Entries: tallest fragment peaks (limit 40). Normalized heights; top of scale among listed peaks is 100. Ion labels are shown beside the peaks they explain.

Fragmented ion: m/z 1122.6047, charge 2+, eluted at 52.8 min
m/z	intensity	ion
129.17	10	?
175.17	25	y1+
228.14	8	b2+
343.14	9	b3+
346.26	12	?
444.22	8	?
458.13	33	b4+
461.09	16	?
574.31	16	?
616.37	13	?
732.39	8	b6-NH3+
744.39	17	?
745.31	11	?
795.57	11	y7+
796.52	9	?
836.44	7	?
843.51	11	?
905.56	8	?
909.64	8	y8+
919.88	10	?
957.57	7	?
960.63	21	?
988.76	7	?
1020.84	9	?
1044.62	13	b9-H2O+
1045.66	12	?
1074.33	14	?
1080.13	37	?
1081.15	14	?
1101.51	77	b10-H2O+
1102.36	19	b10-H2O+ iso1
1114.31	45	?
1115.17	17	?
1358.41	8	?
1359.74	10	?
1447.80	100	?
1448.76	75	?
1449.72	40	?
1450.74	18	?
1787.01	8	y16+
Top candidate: ARDDYKTLVGSENPPLTVIR - good
Calculated monoisotopic mass: 2243.1910 Da | Explained intensity: 27% | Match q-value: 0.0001 | Source protein: Ras GTPase-activating-like protein IQGAP2 (IQGAP2, Q13576) | Protein positions: 766-785 | Residues whose order the peaks leave open: A1-R2, Y5-E12, P14-I19

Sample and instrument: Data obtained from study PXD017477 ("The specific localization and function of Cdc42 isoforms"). Source species: Homo sapiens. Recorded for this sample: strain: HEK; material: cell lysate; extract: GFP-Trap immunoprecipitation, on-bead trypsin/LysC digest; time: 2 days after transfection. Proteolysis: trypsin. These are HCD spectra acquired on Orbitrap Fusion. Fragment tolerance: 0.5 m/z.